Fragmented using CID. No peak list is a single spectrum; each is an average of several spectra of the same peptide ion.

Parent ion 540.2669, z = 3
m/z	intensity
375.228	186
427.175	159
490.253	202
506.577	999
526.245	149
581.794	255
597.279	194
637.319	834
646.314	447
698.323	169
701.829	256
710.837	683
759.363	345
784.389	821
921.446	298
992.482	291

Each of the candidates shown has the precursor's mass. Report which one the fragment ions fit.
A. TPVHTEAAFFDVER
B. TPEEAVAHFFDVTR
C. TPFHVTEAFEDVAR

It's B: TPEEAVAHFFDVTR.

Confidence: almost certain, 99%
Peak assignments:
ion	m/z
y3	375.228
int(PEEA)	427.175
y4	490.253
y13^3	506.577
int(PEEAV)	526.245
y10^2	581.794
int(PEEAVA)	597.279
y5	637.319
y11^2	646.314
b7	698.323
y12-H2O^2	701.829
y12^2	710.837
y13^2	759.363
y6	784.389
y7	921.446
y8	992.482